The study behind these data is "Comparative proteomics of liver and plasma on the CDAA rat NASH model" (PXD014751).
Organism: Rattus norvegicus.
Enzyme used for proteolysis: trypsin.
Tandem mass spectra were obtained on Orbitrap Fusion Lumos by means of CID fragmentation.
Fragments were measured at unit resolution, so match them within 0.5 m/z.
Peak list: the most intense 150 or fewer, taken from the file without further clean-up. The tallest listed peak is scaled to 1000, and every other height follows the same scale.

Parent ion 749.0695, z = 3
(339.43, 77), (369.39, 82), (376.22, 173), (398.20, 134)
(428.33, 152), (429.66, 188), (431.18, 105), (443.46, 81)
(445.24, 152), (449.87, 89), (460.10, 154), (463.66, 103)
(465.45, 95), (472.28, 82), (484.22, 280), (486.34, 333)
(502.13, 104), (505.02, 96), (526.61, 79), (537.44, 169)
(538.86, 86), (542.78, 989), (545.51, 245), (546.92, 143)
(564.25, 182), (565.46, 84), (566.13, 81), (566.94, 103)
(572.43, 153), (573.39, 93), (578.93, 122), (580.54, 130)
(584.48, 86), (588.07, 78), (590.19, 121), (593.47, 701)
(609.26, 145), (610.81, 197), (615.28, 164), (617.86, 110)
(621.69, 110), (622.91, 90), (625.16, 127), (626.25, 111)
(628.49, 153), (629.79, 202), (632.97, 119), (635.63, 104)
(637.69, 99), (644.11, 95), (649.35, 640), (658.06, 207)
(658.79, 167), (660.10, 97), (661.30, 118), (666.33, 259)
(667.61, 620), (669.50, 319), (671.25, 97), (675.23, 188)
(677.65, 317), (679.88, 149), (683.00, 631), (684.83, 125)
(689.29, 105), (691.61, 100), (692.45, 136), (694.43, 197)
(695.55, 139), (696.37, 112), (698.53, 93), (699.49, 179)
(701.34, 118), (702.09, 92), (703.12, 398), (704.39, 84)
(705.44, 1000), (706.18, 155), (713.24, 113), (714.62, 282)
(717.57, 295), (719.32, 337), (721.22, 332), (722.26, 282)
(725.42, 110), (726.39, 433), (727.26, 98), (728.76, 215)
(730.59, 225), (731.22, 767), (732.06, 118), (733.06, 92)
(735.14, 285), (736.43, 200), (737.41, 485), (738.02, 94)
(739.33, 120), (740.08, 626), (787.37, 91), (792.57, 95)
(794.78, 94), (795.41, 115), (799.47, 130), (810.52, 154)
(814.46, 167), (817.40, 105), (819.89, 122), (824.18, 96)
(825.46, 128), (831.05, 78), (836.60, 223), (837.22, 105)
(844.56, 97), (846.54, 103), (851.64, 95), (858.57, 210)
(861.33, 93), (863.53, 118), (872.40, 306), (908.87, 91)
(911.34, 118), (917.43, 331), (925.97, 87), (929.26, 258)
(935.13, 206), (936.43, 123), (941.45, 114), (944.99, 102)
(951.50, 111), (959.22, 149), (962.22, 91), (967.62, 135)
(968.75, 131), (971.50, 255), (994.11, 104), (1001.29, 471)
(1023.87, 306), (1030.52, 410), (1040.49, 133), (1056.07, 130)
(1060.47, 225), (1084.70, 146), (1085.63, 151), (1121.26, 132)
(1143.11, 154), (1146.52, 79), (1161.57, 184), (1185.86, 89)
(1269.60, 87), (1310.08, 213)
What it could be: {"(+229.16)-VVPM(+15.99)ADIITPNQFEAELL": "85%"}
Mods: a TMT 6/10/11-plex tag on the N-terminus and oxidation on M4; Calculated mass: 2244.1915 Da; Precursor mass error: -2.1 ppm; Explained intensity: 11%; Stretches of unproven order: V1-V2, P3-D6, P10-Q12, A15-E16
Assigned peaks:
y(4): 445.24
y(6): 721.22
y(9): 1060.47
y(10): 1161.57
b(2): 428.33
b(6): 858.57
b(7): 971.50
b(8): 1084.70
b(9)²⁺: 593.47
b(13)²⁺: 836.60
b(16)²⁺: 1001.29